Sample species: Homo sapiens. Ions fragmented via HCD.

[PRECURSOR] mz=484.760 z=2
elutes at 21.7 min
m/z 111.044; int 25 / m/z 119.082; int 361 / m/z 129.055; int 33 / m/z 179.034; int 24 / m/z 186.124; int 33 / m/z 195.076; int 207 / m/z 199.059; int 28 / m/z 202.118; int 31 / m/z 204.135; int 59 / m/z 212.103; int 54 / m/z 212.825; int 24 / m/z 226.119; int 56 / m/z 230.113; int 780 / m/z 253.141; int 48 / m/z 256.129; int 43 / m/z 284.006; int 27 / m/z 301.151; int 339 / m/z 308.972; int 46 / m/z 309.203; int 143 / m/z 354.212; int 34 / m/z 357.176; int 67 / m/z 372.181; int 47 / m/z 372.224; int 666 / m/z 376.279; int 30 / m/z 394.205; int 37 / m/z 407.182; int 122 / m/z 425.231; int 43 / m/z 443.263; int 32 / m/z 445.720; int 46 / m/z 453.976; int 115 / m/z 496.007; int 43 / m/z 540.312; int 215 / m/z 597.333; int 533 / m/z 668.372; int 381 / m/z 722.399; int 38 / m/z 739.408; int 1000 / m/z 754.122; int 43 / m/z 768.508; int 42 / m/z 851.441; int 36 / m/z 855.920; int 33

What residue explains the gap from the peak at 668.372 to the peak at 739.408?
Observed 71.036, residue mass 71.037, matched to alanine (A).

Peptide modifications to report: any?
No, none.

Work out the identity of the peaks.
y(2) +GK = 204.135; y(4) +PA = 372.224; y(5) +A = 443.263; y(6) +P = 540.312; y(7) +G = 597.333; y(8) +A = 668.372; y(9) +A = 739.408; b(2) +TQ = 230.113; b(3) +A = 301.151; y(2)-H2O = 186.124; y(4)-H2O = 354.212; b(2)-H2O = 212.103; a(2) = 202.118; int AGP = 226.119

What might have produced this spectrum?
1) TQAAGPAPAGK (99%)

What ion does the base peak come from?
m/z 739.408 is y(9): the last 9 residues (AAGPAPAGK), charge 1+.